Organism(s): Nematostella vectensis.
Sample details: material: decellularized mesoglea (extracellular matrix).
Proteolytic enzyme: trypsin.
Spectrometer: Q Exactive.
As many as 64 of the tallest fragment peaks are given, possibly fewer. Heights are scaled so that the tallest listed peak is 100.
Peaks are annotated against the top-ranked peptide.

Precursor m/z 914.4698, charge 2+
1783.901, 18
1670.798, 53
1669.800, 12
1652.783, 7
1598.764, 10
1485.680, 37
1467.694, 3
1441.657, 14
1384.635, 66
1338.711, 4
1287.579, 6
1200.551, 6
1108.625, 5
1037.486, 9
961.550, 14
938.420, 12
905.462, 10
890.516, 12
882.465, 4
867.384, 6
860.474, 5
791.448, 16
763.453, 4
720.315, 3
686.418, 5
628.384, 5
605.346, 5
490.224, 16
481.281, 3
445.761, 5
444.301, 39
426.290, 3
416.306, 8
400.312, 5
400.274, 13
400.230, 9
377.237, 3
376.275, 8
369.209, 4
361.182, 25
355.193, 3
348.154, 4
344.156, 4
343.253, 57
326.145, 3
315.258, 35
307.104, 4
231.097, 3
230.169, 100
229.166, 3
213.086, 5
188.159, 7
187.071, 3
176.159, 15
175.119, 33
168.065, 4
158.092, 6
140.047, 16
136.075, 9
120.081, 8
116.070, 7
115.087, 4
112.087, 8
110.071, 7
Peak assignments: y1+ +R at 175.119, y3+ +GE at 361.182, y4+ +E at 490.224, y6+ +TE at 720.315, y7+ +F at 867.384, y8+ +A at 938.420, y9+ +V at 1037.486, y10+ +Y at 1200.551, y11+ +S at 1287.579, y12+ +P at 1384.635, y13+ +T at 1485.680, b1+ +(+229.16)-I at 343.253, b2+ +T at 444.301, b4+ +PS at 628.384, b5+ +Y at 791.448, b6+ +V at 890.516, b7+ +A at 961.550, b8+ +F at 1108.625, b10+ +TE at 1338.711, y1-NH3+ at 158.092, y3-NH3+ at 344.156, b2-H2O+ at 426.290, a1+ at 315.258, a2+ at 416.306, a5+ at 763.453, precursor-H2O++ at 905.462, internal EG at 187.071, internal TE-H2O at 213.086, internal TE at 231.097, internal PSY at 348.154, imm R-NH3 at 112.087, imm F at 120.081, imm Y at 136.075, whole tag at 230.169
Best match: (+229.16)-ITPSYVAFTEEGER
Probability correct: 99%
Close rivals: none found
Modifications: a TMT 6/10/11-plex tag on the N-terminus; Molecular formula: C79[13C]4H127N18[15N]O27; Intensity explained: 69%; Backbone bonds with an ion: 11 of 13; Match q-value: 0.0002; Neutral mass: 1826.925 Da; Stretches of unproven order: T9-E10, G12-E13